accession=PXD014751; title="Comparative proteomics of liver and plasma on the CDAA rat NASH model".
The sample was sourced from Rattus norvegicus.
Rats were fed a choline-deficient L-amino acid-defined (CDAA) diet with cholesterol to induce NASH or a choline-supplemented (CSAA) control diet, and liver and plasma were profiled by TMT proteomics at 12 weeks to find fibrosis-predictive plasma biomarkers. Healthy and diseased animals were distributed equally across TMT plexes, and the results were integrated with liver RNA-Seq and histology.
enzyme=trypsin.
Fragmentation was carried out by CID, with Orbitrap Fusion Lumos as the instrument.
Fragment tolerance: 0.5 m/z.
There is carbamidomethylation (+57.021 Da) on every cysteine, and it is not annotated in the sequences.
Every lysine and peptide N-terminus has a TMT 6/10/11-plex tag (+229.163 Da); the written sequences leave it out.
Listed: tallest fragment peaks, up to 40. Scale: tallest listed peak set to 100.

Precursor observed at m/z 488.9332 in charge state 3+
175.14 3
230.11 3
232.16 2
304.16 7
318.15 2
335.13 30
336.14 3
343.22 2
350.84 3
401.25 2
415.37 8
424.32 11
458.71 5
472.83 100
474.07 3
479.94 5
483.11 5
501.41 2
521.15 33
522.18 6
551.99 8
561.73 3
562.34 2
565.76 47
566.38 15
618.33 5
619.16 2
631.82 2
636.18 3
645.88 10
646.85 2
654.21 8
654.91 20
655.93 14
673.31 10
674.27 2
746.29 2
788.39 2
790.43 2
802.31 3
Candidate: IKEN[Deamidated]GECR
ID confidence: 99%
Mods: deamidation on N4
Theoretical neutral mass: 1463.7808 Da
Error: -2.1 ppm
Explained intensity: 65%
Backbone bonds with an ion: 7 of 7
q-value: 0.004
Observed mass: 1463.778 Da
Peaks accounted for:
175.14 3 y1
230.11 3 ?
232.16 2 ?
304.16 7 ?
318.15 2 y2-NH3
335.13 30 y2
336.14 3 ?
343.22 2 b1
350.84 3 b2^2+
401.25 2 ?
415.37 8 b3^2+
424.32 11 ?
458.71 5 ?
472.83 100 b4^2+
474.07 3 ?
479.94 5 ?
483.11 5 prec-H2O^3+
501.41 2 b5^2+
521.15 33 y4
522.18 6 y4 M+1
551.99 8 ?
561.73 3 y7^2+
562.34 2 ?
565.76 47 b6^2+
566.38 15 ?
618.33 5 ?
619.16 2 ?
631.82 2 ?
636.18 3 y5
645.88 10 b7^2+
646.85 2 ?
654.21 8 ?
654.91 20 ?
655.93 14 ?
673.31 10 ?
674.27 2 ?
746.29 2 ?
788.39 2 ?
790.43 2 ?
802.31 3 ?